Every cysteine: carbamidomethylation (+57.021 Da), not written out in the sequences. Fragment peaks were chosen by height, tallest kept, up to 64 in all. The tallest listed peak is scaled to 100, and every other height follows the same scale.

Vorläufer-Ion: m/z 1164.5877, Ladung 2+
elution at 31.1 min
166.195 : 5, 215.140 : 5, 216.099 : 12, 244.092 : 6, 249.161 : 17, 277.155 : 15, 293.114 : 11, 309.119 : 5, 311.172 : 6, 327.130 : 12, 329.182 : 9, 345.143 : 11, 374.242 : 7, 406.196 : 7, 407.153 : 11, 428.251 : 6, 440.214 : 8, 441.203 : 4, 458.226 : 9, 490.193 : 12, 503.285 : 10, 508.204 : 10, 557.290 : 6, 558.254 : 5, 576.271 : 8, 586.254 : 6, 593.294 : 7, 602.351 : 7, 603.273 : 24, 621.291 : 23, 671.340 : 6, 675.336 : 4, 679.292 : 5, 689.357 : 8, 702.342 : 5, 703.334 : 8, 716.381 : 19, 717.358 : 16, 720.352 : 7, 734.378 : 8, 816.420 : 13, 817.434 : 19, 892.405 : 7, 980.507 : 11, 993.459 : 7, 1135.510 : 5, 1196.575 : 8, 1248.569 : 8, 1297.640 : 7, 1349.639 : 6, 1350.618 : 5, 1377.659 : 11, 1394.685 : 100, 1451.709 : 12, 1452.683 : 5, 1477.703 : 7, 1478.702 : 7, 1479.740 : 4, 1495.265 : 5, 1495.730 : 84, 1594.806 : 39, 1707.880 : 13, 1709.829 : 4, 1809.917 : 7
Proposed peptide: IYENTLVTPTSEYTNVENIK 0.99
Mods: none; Elemental formula: C103H162N24O37; Calculated monoisotopic mass: 2327.1533 Da; Precursor error: +3.3 ppm; Intensity explained: 76%; Cleavages seen: 14 of 19; Measured neutral mass: 2327.161 Da
Annotation:
m/z 374.242: y3
m/z 503.285: y4
m/z 602.351: y5
m/z 716.381: y6
m/z 817.434: y7
m/z 980.507: y8
m/z 1196.575: y10
m/z 1297.640: y11
m/z 1394.685: y12
m/z 1495.730: y13
m/z 1594.806: y14
m/z 1707.880: y15
m/z 277.155: b2
m/z 406.196: b3
m/z 621.291: b5
m/z 734.378: b6
m/z 1377.659: y12-NH3
m/z 1477.703: y13-H2O
m/z 1478.702: y13-NH3
m/z 603.273: b5-H2O
m/z 717.358: b6-NH3
m/z 816.420: b7-NH3
m/z 249.161: a2
m/z 593.294: a5
m/z 215.140: int. TL
m/z 216.099: int. NT
m/z 244.092: int. EN
m/z 293.114: int. YE
m/z 311.172: int. NTL-H2O
m/z 327.130: int. ENT-H2O
m/z 329.182: int. NTL
m/z 345.143: int. ENT
m/z 428.251: int. NTLV
m/z 458.226: int. ENTL
m/z 508.204: int. YENT
m/z 679.292: int. PTSEYT

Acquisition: Conditions of this sample: organism: Plasmodium falciparum; strain: NF54; extract: streptavidin pull-down of biotinylated proteins; method: nanoLC-MS/MS Orbitrap Exploris 480 DDA positive mode. Enzyme: trypsin. Fragmented using HCD.